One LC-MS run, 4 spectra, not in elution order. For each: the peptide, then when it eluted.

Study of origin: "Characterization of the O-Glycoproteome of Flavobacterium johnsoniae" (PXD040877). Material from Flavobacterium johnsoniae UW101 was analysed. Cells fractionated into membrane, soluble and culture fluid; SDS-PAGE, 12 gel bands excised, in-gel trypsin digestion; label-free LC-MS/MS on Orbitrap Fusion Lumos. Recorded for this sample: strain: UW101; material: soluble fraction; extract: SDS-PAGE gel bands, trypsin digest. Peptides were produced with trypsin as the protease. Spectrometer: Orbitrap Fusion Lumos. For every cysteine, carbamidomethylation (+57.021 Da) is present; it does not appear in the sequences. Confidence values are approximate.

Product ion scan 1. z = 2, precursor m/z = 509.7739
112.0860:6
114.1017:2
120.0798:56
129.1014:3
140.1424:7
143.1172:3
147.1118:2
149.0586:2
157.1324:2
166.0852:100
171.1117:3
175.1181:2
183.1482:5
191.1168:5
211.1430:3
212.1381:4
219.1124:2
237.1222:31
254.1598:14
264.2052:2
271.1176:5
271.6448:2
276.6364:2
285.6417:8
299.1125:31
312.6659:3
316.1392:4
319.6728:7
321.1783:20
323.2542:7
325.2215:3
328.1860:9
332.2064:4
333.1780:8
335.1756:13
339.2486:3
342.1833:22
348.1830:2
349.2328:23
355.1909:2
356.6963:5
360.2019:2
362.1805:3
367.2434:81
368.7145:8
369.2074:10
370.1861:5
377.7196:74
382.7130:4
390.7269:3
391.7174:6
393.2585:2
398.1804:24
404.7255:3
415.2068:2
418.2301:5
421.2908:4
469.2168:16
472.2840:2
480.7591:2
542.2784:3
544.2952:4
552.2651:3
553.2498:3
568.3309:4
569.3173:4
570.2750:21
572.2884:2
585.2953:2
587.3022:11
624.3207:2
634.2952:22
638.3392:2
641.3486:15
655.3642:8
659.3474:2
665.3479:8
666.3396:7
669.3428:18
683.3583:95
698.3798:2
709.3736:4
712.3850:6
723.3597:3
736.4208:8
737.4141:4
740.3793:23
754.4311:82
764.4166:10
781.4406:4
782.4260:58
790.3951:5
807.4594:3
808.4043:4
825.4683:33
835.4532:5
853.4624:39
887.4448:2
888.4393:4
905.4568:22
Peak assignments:
166.0852	y1
237.1222	y2
808.4043	y6
905.4568	y7
211.1430	b2
367.2434	b3
569.3173	b4
683.3583	b5
342.1833	b5^2
782.4260	b6
391.7174	b6^2
853.4624	b7
219.1124	y2-H2O
888.4393	y7-NH3
349.2328	b3-H2O
665.3479	b5-H2O
333.1780	b5-H2O^2
764.4166	b6-H2O
382.7130	b6-H2O^2
835.4532	b7-H2O
418.2301	b7-H2O^2
183.1482	a2
339.2486	a3
655.3642	a5
754.4311	a6
825.4683	a7
143.1172	VA-CO internal
171.1117	VA internal
254.1598	PR internal
570.2750	PRW(+15.99)N internal
572.2884	RW(+15.99)NV internal
669.3428	PRW(+15.99)NV internal
740.3793	PRW(+15.99)NVA internal
112.0860	Imm-R-NH3
120.0798	Imm-F
Hits:
* LPRW(+15.99)NVAF, 0.90
Recorded at 31.6 min

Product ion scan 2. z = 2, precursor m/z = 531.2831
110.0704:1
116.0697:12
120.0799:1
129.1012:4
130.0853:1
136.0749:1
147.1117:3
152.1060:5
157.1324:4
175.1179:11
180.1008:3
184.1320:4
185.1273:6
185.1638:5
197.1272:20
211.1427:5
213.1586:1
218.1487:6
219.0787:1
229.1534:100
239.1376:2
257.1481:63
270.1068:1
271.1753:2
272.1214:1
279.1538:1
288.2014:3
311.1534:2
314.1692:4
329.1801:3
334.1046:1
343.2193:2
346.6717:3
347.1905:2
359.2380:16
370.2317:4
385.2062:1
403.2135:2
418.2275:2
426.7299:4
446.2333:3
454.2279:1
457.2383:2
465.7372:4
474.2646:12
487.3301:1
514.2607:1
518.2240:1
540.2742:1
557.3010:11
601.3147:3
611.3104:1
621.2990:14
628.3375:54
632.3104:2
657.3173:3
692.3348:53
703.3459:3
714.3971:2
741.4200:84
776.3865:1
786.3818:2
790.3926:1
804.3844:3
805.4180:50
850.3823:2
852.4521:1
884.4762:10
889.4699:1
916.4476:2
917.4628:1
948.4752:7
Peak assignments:
175.1179	y1
288.2014	y2
359.2380	y3
474.2646	y4
621.2990	y5
311.1534	y5^2
692.3348	y6
346.6717	y6^2
805.4180	y7
403.2135	y7^2
948.4752	y8
257.1481	b2
370.2317	b3
271.1753	y2-NH3
457.2383	y4-NH3
557.3010	y5-CH4SO
279.1538	y5-CH4SO^2
628.3375	y6-CH4SO
741.4200	y7-CH4SO
884.4762	y8-CH4SO
465.7372	y8-H2O^2
239.1376	b2-H2O
229.1534	a2
157.1324	IA-CO internal
185.1273	IA internal
219.0787	AM(+15.99) internal
334.1046	AM(+15.99)D internal
Hits:
* LE(+14.02)IAM(+15.99)DALR, 0.90
Recorded at 30.7 min

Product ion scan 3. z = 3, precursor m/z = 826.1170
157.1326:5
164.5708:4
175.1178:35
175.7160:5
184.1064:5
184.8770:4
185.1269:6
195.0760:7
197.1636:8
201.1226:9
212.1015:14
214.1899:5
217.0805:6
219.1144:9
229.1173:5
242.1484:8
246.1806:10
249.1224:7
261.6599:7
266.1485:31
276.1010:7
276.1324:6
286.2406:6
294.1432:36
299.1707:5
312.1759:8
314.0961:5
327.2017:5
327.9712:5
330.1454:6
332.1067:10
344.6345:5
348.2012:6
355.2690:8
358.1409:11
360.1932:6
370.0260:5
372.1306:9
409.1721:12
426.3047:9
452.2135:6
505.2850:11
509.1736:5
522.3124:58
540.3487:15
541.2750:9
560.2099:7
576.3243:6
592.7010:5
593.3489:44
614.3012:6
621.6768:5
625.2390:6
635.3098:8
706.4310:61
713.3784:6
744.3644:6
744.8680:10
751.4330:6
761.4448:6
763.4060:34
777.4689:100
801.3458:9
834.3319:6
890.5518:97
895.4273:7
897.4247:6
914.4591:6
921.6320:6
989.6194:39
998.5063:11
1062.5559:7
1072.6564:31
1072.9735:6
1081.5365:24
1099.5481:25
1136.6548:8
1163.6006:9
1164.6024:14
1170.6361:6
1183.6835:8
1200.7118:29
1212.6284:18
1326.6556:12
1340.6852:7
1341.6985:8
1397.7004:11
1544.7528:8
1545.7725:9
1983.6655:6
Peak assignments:
175.1178	y1
312.1759	y2
522.3124	y4
261.6599	y4^2
593.3489	y5
706.4310	y6
777.4689	y7
890.5518	y8
989.6194	y9
1136.6548	y10
355.2690	b3
426.3047	b4
540.3487	b5
998.5063	b9
1099.5481	b10
1212.6284	b11
1340.6852	b12
744.3644	b13^2
505.2850	y4-NH3
576.3243	y5-NH3
1072.6564	y10-CH4SO
1200.7118	y11-CH4SO
1081.5365	b10-H2O
541.2750	b10-H2O^2
214.1899	a2
157.1326	IA-CO internal
184.1064	NP-CO internal
185.1269	IA internal
212.1015	NP internal
242.1484	IQ internal
276.1010	QM(+15.99) internal
299.1707	IAN internal
348.2012	PLH internal
360.1932	M(+15.99)VL internal
372.1306	PNC internal
560.2099	PNCST internal
744.8680	b13^2 13C
1341.6985	b12 13C
Hits:
* KIIANPNCSTIQM(+15.99)VLALAPLHR, 0.99
Recorded at 37.9 min

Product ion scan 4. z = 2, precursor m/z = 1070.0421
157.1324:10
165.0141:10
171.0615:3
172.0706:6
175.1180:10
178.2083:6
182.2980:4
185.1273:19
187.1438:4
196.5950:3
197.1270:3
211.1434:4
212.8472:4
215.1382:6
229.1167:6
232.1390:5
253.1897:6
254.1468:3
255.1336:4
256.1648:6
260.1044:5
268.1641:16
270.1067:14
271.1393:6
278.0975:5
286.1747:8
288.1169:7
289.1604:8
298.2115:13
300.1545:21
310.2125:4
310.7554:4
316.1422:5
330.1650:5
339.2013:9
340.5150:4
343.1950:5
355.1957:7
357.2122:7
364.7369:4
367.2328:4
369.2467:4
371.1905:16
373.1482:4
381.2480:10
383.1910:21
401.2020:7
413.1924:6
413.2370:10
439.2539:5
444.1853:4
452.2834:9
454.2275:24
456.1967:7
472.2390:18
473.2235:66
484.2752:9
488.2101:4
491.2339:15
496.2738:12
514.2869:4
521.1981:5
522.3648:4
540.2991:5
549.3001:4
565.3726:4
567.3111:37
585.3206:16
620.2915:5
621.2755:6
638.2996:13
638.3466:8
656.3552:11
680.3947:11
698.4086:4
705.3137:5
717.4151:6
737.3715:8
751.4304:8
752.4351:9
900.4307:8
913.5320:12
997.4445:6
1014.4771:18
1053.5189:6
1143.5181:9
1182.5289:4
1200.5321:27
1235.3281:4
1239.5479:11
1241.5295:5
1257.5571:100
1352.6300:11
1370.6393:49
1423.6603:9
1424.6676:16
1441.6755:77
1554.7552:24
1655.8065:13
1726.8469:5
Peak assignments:
175.1180	y1
232.1390	y2
289.1604	y3
491.2339	y4
638.2996	y5
737.3715	y6
900.4307	y7
1014.4771	y8
1143.5181	y9
1200.5321	y10
1257.5571	y11
1370.6393	y12
1441.6755	y13
1554.7552	y14
1655.8065	y15
1726.8469	y16
185.1273	b2
298.2115	b3
413.2370	b4
484.2752	b5
585.3206	b6
698.4086	b7
473.2235	y4-H2O
621.2755	y5-NH3
997.4445	y8-NH3
1182.5289	y10-H2O
1239.5479	y11-H2O
1352.6300	y12-H2O
1423.6603	y13-H2O
567.3111	b6-H2O
680.3947	b7-H2O
751.4304	b8-H2O
157.1324	a2
187.1438	TI-CO internal
197.1270	TI-H2O internal
215.1382	TI internal
229.1167	LD internal
268.1641	ATI-H2O internal
270.1067	DAT-H2O internal
286.1747	ATI internal
288.1169	DAT internal
300.1545	ALD internal
357.2122	ATIA internal
371.1905	ALDA internal
401.2020	LDAT internal
Hits:
* LALDATIALGGENYVFW(+15.99)GGR, 0.90
Recorded at 44.0 min